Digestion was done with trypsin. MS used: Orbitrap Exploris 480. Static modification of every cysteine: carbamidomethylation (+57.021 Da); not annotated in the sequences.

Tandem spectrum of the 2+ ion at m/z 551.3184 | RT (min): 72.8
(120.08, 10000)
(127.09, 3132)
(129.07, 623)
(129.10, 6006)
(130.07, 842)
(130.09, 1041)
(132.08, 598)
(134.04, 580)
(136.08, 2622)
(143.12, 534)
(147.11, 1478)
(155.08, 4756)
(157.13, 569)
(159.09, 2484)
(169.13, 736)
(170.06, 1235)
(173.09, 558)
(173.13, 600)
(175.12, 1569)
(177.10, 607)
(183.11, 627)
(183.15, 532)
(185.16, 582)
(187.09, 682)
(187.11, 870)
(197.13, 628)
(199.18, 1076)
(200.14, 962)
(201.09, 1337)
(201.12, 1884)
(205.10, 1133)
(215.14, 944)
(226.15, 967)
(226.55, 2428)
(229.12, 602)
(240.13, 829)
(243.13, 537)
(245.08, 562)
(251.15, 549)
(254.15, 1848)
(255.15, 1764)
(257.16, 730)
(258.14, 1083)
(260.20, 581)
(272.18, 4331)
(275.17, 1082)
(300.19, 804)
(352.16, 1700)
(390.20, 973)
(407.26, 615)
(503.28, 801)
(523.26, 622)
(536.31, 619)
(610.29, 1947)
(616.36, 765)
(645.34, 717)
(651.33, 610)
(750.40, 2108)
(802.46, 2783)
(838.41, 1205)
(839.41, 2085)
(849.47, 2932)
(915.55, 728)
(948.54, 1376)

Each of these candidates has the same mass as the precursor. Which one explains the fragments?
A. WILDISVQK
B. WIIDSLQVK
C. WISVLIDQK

C, i.e. WISVLIDQK.

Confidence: confident, 99%
Matched peaks:
y1-H2O 129.10
y1-NH3 130.09
y1 147.11
immonium W 159.09
y2-H2O 257.16
y2-NH3 258.14
a2 272.18
y2 275.17
y3 390.20
y4 503.28
y5 616.36
y7 802.46
y8 915.55